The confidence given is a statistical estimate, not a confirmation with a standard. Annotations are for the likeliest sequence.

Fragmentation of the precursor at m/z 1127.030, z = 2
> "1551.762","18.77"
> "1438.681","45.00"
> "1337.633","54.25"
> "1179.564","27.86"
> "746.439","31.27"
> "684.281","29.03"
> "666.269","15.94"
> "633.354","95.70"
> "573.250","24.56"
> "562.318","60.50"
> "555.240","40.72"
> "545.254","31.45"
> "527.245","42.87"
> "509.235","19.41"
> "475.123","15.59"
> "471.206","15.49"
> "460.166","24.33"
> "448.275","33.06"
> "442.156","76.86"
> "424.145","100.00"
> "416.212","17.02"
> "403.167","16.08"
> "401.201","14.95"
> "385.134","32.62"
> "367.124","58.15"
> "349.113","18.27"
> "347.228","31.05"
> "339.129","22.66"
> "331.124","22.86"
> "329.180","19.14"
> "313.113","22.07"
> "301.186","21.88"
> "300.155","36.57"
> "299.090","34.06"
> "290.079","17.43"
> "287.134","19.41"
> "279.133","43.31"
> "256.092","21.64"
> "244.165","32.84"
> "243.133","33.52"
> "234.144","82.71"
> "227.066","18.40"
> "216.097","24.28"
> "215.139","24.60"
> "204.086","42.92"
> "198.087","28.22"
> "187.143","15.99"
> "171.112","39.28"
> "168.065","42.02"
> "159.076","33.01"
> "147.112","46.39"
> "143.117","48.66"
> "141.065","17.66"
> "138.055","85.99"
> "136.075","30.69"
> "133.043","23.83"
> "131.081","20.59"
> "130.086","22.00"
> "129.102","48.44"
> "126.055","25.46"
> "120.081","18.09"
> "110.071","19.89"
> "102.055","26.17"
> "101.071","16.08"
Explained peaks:
| m/z | ion |
|---|---|
| 633.354 | y6 |
| 234.144 | y2 |
| 442.156 | b5-H2O |
| 562.318 | y5 |
| 1337.633 | y13 |
| 129.102 | y1-H2O |
| 147.112 | y1 |
| 1438.681 | y14 |
| 555.240 | b6-H2O |
| 300.155 | int(GIE) |
| 448.275 | y4 |
| 385.134 | b4-H2O |
| 545.254 | a6 |
| 746.439 | y7 |
| 347.228 | y3 |
| 684.281 | b7-H2O |
| 198.087 | int(GTG-H2O) |
| 1179.564 | y11 |
| 102.055 | a1 |
| 573.250 | b6 |
| 460.166 | b5 |
| 216.097 | int(GTG) |
| 133.043 | Imm-C(cam) |
| 331.124 | int(DGTG) |
| 130.086 | y1-NH3 |
| 287.134 | int(ANT) |
| 329.180 | int(NTL) |
| 1551.762 | y15 |
| 227.066 | b2-H2O |
| 416.212 | int(NTLS) |
| 401.201 | int(TGIE) |
Match: EDGTGIELTGTGSC[Carbamidomethyl]EIANTLSK (confidence 0.99)
Chemical formula: C91H153N25O39S
Matched intensity: 52%
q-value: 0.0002
Stretches of unproven order: E1-G5, G10-T11, G12-E15

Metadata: Organism of origin: Rattus norvegicus. The study defines the protein composition of scent marks deposited by female rats and compares it with voided urine and clitoral gland extracts to identify the tissue origin of scent proteins. Samples come from Brown Norway and Wistar Han laboratory females and from wild-caught females, and were analysed by label-free quantitative proteomics. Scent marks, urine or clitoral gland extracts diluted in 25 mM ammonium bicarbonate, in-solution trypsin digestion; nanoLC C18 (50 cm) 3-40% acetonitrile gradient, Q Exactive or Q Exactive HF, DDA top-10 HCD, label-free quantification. Experimental condition: method: nanoLC-MS/MS, data-dependent acquisition, label-free. Digest: trypsin.